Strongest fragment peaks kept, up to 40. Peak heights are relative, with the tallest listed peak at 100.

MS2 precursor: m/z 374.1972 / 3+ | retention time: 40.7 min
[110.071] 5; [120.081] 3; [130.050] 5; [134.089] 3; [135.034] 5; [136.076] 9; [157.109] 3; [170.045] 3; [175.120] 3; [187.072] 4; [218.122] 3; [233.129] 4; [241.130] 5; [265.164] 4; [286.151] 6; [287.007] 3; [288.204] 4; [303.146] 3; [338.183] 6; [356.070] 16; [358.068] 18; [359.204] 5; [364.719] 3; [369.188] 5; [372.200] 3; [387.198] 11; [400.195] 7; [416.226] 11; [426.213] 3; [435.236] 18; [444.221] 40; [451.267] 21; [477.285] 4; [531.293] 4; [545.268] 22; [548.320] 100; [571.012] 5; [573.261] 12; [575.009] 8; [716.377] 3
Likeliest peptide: RETGEPYRL
Probability correct: 99%
PTMs: none
Calculated monoisotopic mass: 1119.5673 Da
Mass error: +2.2 ppm
Organism: Homo sapiens
Precursor neutral mass: 1119.570 Da
Order not shown by the fragments: R1-E2, R8-L9
Ion assignments:
548.320 y4
444.221 b4
545.268 a5
451.267 y3
573.261 b5
387.198 b3
416.226 a4
136.076 Y immonium
286.151 b2
359.204 a3
369.188 b3-H2O
187.072 GE internal
288.204 y2
531.293 y4-NH3
716.377 y6-H2O
426.213 b4-H2O

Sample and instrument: In terms of species, the sample is from Homo sapiens. Experimental condition: material: primary tumor tissue (large intestine); clinical group: colorectal adenocarcinoma; extract: HLA class I peptides (W6/32 immunoprecipitation). No protease digestion was performed before the peptides were measured. Note that the instrument was Orbitrap Ascend.